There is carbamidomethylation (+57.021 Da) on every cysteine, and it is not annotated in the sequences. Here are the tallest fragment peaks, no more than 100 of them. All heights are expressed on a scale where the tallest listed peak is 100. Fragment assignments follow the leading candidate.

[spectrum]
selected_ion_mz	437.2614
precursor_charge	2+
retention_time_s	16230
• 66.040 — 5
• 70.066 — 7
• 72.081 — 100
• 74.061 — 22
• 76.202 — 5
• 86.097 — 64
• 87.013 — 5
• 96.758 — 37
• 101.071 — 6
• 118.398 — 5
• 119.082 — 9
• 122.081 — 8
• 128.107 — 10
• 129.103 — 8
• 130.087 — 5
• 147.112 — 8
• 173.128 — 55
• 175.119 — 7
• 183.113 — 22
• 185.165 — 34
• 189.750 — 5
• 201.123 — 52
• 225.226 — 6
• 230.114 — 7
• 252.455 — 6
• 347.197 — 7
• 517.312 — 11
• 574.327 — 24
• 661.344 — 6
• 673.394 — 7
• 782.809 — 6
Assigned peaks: 175.119 y1+; 347.197 y3+; 517.312 y5+; 574.327 y6+; 673.394 y7+; 201.123 b2+; 183.113 b2-H2O+; 173.128 a2+; 72.081 V immonium; 74.061 T immonium; 86.097 L/I immonium
Call: VTVGGIATR
Confidence in the match: near certain
Modified residues: none
Formula: C37H68N12O12
Explained intensity: 66%
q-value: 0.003
Source protein: DOMON domain-containing protein (TRIADDRAFT_37522, B3RUZ5)
Protein positions: 456-464
Residues the ladder does not order: V1-T2, G5-I6, A7-T8

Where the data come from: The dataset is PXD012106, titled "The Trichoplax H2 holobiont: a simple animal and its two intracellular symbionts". The material is from Trichoplax sp. H2. Recorded for this sample: material: whole animals. Enzymatic digestion was performed using trypsin. Tandem mass spectra were obtained on Q Exactive by means of HCD fragmentation.